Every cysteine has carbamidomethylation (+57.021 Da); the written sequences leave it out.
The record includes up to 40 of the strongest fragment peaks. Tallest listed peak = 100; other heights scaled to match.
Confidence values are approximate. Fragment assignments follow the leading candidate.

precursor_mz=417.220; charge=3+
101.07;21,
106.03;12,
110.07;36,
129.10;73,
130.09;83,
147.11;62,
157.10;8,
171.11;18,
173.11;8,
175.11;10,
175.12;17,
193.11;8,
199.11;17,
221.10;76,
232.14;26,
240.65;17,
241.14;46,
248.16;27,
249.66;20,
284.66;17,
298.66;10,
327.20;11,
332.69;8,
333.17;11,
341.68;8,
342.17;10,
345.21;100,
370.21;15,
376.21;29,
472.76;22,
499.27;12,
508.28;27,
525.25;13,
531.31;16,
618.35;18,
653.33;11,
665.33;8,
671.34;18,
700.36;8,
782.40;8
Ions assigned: 147.11 is y_1 | 248.16 is y_2 | 345.21 is y_3 | 173.11 is y_3^2 | 531.31 is y_5 | 618.35 is y_6 | 171.11 is b_1 | 129.10 is y_1-H2O | 130.09 is y_1-NH3 | 327.20 is y_3-H2O
Call: (ac)-KAGSM(ox)VSSVPTK
Estimated confidence: 98%
Close rivals: nothing close
PTMs: acetylation on the N-terminus and oxidation on M5 | Chemical formula: C52H92N14O19S | Calculated monoisotopic mass: 1248.6384 Da | Explained intensity: 43% | Neutral mass: 1248.638 Da | Residues whose order the peaks leave open: A2-V6, S8-V9

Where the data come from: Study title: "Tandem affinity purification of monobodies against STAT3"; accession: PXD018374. Origin (species): Homo sapiens. Source instrument: Q Exactive.